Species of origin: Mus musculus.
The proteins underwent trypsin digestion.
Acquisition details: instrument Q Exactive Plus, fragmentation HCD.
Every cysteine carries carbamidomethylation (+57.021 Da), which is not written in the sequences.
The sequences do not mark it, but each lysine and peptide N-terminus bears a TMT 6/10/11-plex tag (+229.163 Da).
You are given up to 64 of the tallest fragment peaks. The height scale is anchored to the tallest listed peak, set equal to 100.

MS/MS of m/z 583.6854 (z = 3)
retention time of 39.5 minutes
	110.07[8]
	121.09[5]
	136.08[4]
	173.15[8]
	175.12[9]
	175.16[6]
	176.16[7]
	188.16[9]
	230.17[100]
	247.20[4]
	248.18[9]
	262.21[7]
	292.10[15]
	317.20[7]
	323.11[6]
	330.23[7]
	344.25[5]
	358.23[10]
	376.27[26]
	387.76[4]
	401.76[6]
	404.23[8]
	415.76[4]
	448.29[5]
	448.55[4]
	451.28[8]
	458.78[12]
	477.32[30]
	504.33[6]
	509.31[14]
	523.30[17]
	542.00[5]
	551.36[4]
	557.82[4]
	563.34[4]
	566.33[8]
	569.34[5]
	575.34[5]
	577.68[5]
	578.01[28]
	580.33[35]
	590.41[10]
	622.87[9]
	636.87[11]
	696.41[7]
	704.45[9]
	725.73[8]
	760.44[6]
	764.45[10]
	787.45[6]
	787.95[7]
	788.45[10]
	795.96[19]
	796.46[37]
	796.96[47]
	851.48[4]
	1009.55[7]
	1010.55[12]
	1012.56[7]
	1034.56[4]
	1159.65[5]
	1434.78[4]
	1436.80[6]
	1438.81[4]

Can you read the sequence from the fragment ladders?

The precursor at m/z 583.6854, charge 3+, has a neutral mass of 1748.034 Da.

y series, C-terminal residue first, counted from water plus a proton (19.018):
y1 376.27: +357.25 = K(+229.16)
y2 477.32: +101.05 = T
y3 590.41: +113.09 = L/I
y4 704.45: +114.04 = N
y ion 1034.56: +330.11 = a gap, left open
Taking the last y ion from MH+ leaves 714.48 = possibly K(+229.16) + Q, after taking off the terminal +229.16 (order not shown)

b series, reading in from the N-terminus, initial value a proton (1.007):
b1 358.23: +357.22 = Q with the terminal +229.16
b ion 1159.65: +801.42 = a gap, left open
Delta (MH+ - H2O - last b): 571.38 = a gap, left open

Across the two ladders, b 358.23 to the complement of y 1034.56: 357.26 = K(+229.16)

Reading, N- to C-terminus: QK(330.11 Da)NLTK (unresolved stretches are given as masses). Leu and Ile weigh the same, so both are written L.

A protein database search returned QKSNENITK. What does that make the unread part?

SNE accounts for the 330.11 gap (calc. 330.118).
Its calculated mass is 1748.040 Da, and the precursor gives 1748.034.

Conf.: confident
Peak annotations:
y1 376.27
y2 477.32
y3 590.41
y4 704.45
y7 1034.56
y8++ 696.41
b1 358.23
b3++ 401.76
b4++ 458.78
b5++ 523.30
b6 1159.65
b6++ 580.33
b7++ 636.87
a1 330.23
prec-H2O+++ 577.68
prec-NH3+++ 578.01
intact tag 230.17